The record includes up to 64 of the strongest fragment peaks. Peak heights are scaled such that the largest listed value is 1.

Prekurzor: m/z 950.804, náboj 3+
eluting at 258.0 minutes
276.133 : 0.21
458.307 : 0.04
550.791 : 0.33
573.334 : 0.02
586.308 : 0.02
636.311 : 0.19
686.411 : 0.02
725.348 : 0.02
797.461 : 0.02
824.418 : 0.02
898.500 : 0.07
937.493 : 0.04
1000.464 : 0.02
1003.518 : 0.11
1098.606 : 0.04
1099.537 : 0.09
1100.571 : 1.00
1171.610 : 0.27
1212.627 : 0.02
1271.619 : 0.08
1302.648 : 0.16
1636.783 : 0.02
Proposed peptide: FQPQGDVVEVVGNYM[+15.9949]APGMEIDVALR
Estimated probability: 0.90
Not ruled out: -
Calculated mass: 2849.3728 Da; Cleavages seen: 9 of 25; Protein match: Ribonuclease R (rnr, A0A2C5WAL8); Measured neutral mass: 2849.390 Da; Stretches of unproven order: F1-Q2, P3-E9, V11-M15, G18-E20, V23-R26
Annotation:
276.133 : 0.21 b2
458.307 : 0.04 y4
550.791 : 0.33 y10++
573.334 : 0.02 y5
586.308 : 0.02 y11++
636.311 : 0.19 unknown
686.411 : 0.02 y6
725.348 : 0.02 unknown
797.461 : 0.02 unknown
824.418 : 0.02 unknown
898.500 : 0.07 unknown
937.493 : 0.04 unknown
1000.464 : 0.02 b9
1003.518 : 0.11 y9
1098.606 : 0.04 unknown
1099.537 : 0.09 b10
1100.571 : 1.00 y10
1171.610 : 0.27 y11
1212.627 : 0.02 unknown
1271.619 : 0.08 unknown
1302.648 : 0.16 unknown
1636.783 : 0.02 unknown

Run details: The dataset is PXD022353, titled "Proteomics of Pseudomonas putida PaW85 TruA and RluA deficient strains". The material is from Pseudomonas putida KT2440. Recorded for this sample: strain: PaW85 (KT2440 isogenic); material: whole cells; genotype: rluA deletion; medium: M9 glucose + casamino acids; time: mid-log phase. The digestion used trypsin. These spectra were measured on LTQ Orbitrap XL.